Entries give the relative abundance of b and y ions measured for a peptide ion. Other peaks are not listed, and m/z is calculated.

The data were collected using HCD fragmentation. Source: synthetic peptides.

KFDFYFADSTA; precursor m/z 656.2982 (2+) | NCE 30
(191.103 m/z, 100) <y2>
(276.171 m/z, 14) <b2>
(278.135 m/z, 16) <y3>
(391.198 m/z, 26) <b3>
(393.162 m/z, 2) <y4>
(424.703 m/z, 9) <b6^2>
(460.221 m/z, 11) <b7^2>
(464.199 m/z, 5) <y5>
(538.266 m/z, 33) <b4>
(561.251 m/z, 5) <b9^2>
(611.267 m/z, 5) <y6>
(701.329 m/z, 95) <b5>
(774.330 m/z, 3) <y7>
(848.398 m/z, 95) <b6>
(919.435 m/z, 53) <b7>
(1034.462 m/z, 82) <b8>
(1121.494 m/z, 26) <b9>

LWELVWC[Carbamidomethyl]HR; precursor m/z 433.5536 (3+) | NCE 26
(175.119 m/z, 12) <y1>
(300.171 m/z, 26) <b2>
(312.178 m/z, 15) <y2>
(329.648 m/z, 21) <y4^2>
(379.182 m/z, 25) <y5^2>
(429.213 m/z, 24) <b3>
(435.724 m/z, 20) <y6^2>
(472.209 m/z, 48) <y3>
(500.245 m/z, 47) <y7^2>
(542.297 m/z, 4) <b4>
(593.285 m/z, 44) <y8^2>
(658.288 m/z, 100) <y4>
(757.356 m/z, 51) <y5>
(870.440 m/z, 31) <y6>
(999.483 m/z, 8) <y7>

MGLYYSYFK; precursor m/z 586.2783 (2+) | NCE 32
(147.113 m/z, 14) <y1>
(189.069 m/z, 75) <b2>
(294.181 m/z, 33) <y2>
(302.153 m/z, 44) <b3>
(354.174 m/z, 2) <y5^2>
(435.705 m/z, 2) <y6^2>
(457.245 m/z, 24) <y3>
(465.217 m/z, 2) <b4>
(544.277 m/z, 40) <y4>
(707.340 m/z, 76) <y5>
(870.403 m/z, 100) <y6>
(983.487 m/z, 24) <y7>
(1040.509 m/z, 90) <y8>

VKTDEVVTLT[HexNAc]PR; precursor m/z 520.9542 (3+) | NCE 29
(228.171 m/z, 100) <b2>
(272.172 m/z, 43) <y2>
(329.218 m/z, 16) <b3>
(444.245 m/z, 24) <b4>
(573.288 m/z, 43) <b5>
(576.299 m/z, 20) <y3>
(672.356 m/z, 81) <b6>
(771.425 m/z, 25) <b7>
(790.430 m/z, 64) <y5>
(872.472 m/z, 9) <b8>
(889.499 m/z, 7) <y6>
(985.556 m/z, 8) <b9>